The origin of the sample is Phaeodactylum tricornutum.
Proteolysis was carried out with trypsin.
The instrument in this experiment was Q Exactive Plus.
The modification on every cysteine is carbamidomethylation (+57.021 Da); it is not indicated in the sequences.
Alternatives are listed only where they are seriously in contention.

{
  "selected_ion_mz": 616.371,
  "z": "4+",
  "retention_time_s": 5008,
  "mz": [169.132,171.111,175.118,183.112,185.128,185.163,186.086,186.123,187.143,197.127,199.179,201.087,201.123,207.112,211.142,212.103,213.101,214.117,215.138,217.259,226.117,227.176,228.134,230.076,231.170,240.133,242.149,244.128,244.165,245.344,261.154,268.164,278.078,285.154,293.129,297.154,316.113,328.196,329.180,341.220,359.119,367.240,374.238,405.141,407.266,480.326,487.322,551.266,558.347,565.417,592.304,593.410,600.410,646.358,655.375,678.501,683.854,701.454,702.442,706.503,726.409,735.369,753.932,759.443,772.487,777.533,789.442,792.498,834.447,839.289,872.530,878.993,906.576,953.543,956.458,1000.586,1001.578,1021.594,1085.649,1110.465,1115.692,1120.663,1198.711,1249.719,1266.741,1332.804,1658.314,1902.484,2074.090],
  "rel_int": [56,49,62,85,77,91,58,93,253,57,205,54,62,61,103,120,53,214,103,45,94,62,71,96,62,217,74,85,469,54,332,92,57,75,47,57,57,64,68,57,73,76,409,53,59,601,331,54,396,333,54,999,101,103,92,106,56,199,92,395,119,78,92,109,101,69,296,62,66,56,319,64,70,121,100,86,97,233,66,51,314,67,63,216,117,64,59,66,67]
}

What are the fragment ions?
ion	m/z
y2 +NK	261.154
y3 +L	374.238
y4 +I	487.322
y4^2+	244.165
y5 +L	600.410
y6 +T	701.454
y7 +A	772.487
y10 +EAL	1085.649
y16^2+	878.993
b3 +RPL	367.240
b4 +L	480.326
b5 +I	593.410
b6 +I	706.503
b7 +A	777.533
b8 +E	906.576
b9 +D	1021.594
b10 +V	1120.663
b11 +E	1249.719
b13^2+ +KE	753.932
b14^2+ +A	789.442
y2-17	244.128
b3-18^2+	175.118
a5	565.417
a6	678.501
internal IA	185.128
internal TL-28	187.143
internal TL-18	197.127
internal LL-28	199.179
internal AE	201.087
internal PL	211.142
internal TL	215.138
internal LL	227.176
internal LN	228.134
internal AED	316.113
internal KEA	329.180
internal ILN	341.220

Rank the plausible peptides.
RPLLIIAEDVEKEALATLILNK (0.99)